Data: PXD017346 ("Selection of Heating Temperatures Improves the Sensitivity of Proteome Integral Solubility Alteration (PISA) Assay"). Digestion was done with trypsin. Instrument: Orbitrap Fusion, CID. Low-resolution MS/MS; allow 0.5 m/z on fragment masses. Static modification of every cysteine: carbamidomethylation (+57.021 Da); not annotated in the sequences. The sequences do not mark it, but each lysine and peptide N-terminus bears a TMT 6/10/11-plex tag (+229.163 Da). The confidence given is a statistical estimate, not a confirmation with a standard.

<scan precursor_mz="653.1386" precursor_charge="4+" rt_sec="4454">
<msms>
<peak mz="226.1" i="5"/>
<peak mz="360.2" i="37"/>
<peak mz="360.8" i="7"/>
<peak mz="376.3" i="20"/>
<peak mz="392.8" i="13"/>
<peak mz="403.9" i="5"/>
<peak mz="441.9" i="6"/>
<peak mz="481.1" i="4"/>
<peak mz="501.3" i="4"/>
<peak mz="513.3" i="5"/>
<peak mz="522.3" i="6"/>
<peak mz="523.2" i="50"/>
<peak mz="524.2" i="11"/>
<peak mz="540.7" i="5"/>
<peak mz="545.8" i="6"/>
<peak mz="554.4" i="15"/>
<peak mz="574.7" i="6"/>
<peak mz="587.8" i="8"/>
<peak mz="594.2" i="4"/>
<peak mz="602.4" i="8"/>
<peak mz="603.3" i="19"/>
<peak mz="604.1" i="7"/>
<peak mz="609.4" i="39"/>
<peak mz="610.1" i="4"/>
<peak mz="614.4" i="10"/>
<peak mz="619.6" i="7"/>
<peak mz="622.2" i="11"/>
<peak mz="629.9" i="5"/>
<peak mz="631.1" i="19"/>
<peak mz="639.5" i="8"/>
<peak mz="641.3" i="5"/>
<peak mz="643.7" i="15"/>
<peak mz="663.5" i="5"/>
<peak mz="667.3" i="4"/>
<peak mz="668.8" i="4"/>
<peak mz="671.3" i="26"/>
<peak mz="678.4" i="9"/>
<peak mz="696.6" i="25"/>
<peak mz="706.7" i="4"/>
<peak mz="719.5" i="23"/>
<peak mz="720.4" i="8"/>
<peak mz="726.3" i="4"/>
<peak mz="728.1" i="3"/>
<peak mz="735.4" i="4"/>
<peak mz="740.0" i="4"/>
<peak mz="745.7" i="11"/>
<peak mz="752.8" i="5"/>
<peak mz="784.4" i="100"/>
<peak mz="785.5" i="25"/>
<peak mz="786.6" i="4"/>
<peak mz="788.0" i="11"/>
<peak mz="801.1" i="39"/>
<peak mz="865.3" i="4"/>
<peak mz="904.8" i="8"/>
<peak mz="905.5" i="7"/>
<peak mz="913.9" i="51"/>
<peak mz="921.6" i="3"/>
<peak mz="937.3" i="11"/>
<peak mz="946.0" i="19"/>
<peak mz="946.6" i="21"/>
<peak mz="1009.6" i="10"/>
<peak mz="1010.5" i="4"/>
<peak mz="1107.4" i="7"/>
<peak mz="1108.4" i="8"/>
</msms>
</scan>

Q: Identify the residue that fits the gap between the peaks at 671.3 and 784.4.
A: The residue mass of leucine or isoleucine (L/I) is 113.1, which matches the gap of 113.1.

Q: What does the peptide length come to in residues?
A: 20 residues in total.

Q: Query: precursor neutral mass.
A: Applying (m/z − 1.00728) × 4 yields 2608.525 Da.

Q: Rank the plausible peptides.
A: SAILGLPQPLLELNDSPVFK
Confidence in the match: 99%

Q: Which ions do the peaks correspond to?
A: 376.3 -> y1, 523.2 -> y2, 719.5 -> y4, 403.9 -> y5^2+, 921.6 -> y6, 639.5 -> y9^2+, 801.1 -> y12^2+, 913.9 -> y14^2+, 501.3 -> b3, 614.4 -> b4, 671.3 -> b5, 784.4 -> b6, 392.8 -> b6^2+, 1009.6 -> b8, 788.0 -> b13^2+, 946.0 -> b16^2+, 360.2 -> a2, 524.2 -> y2 isotope, 720.4 -> y4 isotope, 785.5 -> b6 isotope, 1010.5 -> b8 isotope

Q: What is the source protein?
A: Exportin-5 (XPO5, Q9HAV4), residues 811 to 830.